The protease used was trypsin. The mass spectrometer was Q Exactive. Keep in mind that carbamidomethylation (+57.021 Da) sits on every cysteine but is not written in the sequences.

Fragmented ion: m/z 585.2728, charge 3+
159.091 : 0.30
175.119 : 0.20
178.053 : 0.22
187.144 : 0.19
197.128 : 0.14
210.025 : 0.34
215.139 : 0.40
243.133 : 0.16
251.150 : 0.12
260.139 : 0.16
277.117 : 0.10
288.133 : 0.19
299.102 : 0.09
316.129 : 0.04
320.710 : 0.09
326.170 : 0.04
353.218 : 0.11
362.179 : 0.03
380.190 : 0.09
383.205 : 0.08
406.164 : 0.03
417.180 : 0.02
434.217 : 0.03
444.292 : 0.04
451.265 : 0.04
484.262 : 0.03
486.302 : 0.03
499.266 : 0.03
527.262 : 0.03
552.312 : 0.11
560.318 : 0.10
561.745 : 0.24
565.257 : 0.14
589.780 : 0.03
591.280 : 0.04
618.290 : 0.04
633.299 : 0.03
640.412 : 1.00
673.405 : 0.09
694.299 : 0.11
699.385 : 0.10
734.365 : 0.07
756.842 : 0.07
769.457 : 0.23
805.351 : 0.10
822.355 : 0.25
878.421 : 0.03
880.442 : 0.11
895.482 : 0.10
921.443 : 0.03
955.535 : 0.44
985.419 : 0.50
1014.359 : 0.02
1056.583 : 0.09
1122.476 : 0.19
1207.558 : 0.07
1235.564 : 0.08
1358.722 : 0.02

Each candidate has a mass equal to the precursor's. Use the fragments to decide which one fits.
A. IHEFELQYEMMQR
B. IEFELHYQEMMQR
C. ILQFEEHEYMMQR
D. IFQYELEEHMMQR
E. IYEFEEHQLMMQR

The answer is B. The counts of b and y ions that match are 8 for A, 11 for B, 3 for C, 3 for D and 3 for E.

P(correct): 0.99
Peak identities: y1 (175.12) | a2 (215.14) | b2 (243.13) | internal-ELH-H2O (362.18) | internal-ELH (380.19) | y3 (434.22) | internal-FELH (527.26) | y8++ (561.75) | y4 (565.26) | y9++ (618.29) | y5 (694.30) | y6 (822.36) | y7 (985.42) | y8 (1122.48) | y9 (1235.56)